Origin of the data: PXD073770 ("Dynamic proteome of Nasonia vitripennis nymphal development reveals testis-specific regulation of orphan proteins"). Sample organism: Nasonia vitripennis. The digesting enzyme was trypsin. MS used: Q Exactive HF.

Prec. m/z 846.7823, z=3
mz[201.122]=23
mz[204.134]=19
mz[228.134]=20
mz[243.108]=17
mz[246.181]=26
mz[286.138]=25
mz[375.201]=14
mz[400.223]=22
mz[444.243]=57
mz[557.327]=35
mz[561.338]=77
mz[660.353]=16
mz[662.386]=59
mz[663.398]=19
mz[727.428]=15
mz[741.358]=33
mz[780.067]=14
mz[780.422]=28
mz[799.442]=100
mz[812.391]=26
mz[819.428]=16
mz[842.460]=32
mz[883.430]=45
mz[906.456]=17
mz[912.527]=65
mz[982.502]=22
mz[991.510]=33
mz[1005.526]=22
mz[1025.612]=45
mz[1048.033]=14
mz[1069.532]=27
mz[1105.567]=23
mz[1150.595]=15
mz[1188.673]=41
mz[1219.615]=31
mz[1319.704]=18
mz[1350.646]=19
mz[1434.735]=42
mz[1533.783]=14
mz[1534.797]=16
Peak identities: {"246.181": "y2 +VK", "561.338": "y5 +PFA", "662.386": "y6 +T", "799.442": "y7 +H", "400.223": "y7 2+", "912.527": "y8 +I", "1025.612": "y9 +L", "1188.673": "y10 +Y", "1319.704": "y11 +M", "660.353": "y11 2+", "1434.735": "y12 +D", "1533.783": "y13 +V", "906.456": "y15 2+ +DY", "991.510": "y17 2+ +GL", "1048.033": "y18 2+ +L", "1105.567": "y19 2+ +D", "201.122": "b2 +SL", "444.243": "b4 +KD", "557.327": "b5 +L", "727.428": "b7 +GL", "842.460": "b8 +D", "1005.526": "b9 +Y", "1219.615": "b11 +VD", "1350.646": "b12 +M", "982.502": "y17-H2O 2+", "286.138": "int. DLG", "1534.797": "y13 isotope"}
Candidates:
1. SLKDLGLDYVDMYLIHTPFAVK, probability 0.99
Modifications: none
Precursor error: +0.4 ppm
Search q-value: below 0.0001
From protein: NADP-dependent oxidoreductase domain-containing protein (A0A7M7G3Z9)
Protein positions: 116-137
Order not fixed by the main ion series: S1-L2, G6-L7, P18-A20, V21-K22
Apparently also in the isolation window: LNFVDVATGSLGQGLSVAAGM(ox)AYVGK (3+, m/z 847.77): y2 204.134, b2 228.134, b3 375.201, y7 741.358, y8 812.391, y9 883.430, y11 1069.532